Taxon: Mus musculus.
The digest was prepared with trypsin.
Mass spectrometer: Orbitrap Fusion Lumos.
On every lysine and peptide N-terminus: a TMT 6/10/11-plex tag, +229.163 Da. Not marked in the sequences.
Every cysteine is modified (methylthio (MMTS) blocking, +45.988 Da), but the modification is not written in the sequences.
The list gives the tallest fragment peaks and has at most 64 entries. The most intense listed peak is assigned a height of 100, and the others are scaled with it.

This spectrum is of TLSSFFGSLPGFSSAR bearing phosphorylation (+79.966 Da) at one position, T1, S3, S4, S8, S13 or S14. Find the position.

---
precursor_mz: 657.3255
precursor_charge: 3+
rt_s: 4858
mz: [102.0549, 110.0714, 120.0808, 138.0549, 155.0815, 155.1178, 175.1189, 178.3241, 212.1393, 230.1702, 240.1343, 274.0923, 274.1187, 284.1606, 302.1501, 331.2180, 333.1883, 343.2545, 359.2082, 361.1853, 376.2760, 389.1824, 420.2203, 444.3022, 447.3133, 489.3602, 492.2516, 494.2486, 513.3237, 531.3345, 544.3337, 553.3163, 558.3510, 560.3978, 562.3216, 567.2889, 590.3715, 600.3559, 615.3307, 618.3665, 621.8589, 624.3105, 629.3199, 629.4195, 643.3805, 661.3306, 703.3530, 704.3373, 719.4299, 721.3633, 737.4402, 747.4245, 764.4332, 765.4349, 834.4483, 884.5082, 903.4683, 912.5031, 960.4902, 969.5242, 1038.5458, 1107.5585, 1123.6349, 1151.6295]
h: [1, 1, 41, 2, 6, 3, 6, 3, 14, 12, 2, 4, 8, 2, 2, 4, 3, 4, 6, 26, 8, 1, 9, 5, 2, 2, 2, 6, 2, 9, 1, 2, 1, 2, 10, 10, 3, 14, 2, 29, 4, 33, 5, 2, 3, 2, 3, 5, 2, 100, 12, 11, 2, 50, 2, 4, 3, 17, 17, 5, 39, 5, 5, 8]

S8 is the modified position, so the peptide reads TLSSFFGS[+79.9663]LPGFSSAR. S8 accounts for b4 at 618.3665, b5 at 765.4349 and b6 at 912.5031, which S4 cannot do. Modification at S8 explains b4 at 618.3665, b5 at 765.4349 and b6 at 912.5031; modification at S3 does not. The signal assigned to y7 2+ at 361.1853, y6 at 624.3105 and y7 at 721.3633 is compatible with S8 and not with S13.

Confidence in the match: almost certain, 99%
Fragment ions: F immonium 120.08, internal-PG 155.08, y1 175.12, intact tag 230.17, internal-PGF 302.15, b1 331.22, y3 333.19, y7 2+ 361.19, internal-PGFS 389.18, y4 420.22, b2 444.30, b3-H2O 513.32, b3 531.33, y5 567.29, a4 590.37, b4-H2O 600.36, b4 618.37, y6 624.31, y7-H2O 703.35, y7-NH3 704.34, y7 721.36, a5 737.44, b5-H2O 747.42, b5 765.43, y8 834.45, a6 884.51, y9-H3PO4 903.47, b6 912.50, y10-H3PO4 960.49, b7 969.52, b8-H3PO4 1038.55, y11-H3PO4 1107.56, b9-H3PO4 1151.63